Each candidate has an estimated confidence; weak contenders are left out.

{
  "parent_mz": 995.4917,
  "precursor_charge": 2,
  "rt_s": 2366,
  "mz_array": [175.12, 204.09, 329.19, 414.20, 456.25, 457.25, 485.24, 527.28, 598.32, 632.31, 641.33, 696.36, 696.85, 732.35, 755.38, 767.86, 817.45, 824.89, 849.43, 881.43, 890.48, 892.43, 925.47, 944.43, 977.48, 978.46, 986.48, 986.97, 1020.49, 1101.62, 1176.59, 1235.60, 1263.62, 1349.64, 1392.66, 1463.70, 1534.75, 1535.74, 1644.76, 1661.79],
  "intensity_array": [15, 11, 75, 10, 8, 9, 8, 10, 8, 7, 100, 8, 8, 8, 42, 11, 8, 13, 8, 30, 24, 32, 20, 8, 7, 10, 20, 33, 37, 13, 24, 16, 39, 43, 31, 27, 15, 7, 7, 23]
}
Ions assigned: y1 (175.12), y3 (329.19), y4 (457.25), y6 (641.33), y7 (755.38), y8 (892.43), y9 (1020.49), y11 (1176.59), y12 (1263.62), y12++ (632.31), y13 (1392.66), y14 (1463.70), y14++ (732.35), y15 (1534.75), y15++ (767.86), y16++ (824.89), y17++ (881.43), b4 (456.25), b5 (527.28), b6 (598.32), b12 (1235.60), b13 (1349.64), b16 (1661.79), b16-NH3 (1644.76), prec-H2O++ (986.48), prec-NH3++ (986.97), int. DLNA (414.20)
Putative peptide: LDLNAAESGVQHNPSQPGR (confidence 99%)
PTMs: none
Error: +1.2 ppm
Share of listed intensity explained: 83%
Protein's organism: Nasonia vitripennis
Order taken from the database: L1-D2, G9-V10, P14-S15, P17-G18

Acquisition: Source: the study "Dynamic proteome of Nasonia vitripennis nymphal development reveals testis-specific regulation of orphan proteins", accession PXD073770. The sample derives from Nasonia vitripennis. Digestion enzyme: trypsin. Source instrument: Q Exactive HF.